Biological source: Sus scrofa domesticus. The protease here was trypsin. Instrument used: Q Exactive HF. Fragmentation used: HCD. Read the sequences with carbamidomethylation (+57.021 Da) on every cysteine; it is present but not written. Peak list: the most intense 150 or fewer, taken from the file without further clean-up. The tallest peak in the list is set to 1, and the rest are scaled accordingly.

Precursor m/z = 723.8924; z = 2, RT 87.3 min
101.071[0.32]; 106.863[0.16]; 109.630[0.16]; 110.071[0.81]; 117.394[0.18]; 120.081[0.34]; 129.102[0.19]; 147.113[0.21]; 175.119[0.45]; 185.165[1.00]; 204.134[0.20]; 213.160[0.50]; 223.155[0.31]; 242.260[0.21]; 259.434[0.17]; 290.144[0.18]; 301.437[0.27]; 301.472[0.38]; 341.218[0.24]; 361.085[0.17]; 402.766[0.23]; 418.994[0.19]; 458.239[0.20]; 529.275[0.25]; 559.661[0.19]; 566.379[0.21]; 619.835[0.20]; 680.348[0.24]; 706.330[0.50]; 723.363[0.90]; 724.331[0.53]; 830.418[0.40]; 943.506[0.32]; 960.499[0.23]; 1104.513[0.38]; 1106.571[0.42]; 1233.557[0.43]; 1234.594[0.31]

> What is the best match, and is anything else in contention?
VIQYLAMVASSHK (99%)

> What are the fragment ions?
101.071 -> immonium Q | 110.071 -> immonium H | 129.102 -> y1-H2O | 147.113 -> y1 | 185.165 -> a2 | 213.160 -> b2 | 341.218 -> b3 | 458.239 -> y4 | 529.275 -> y5 | 830.418 -> y8 | 943.506 -> y9 | 1106.571 -> y10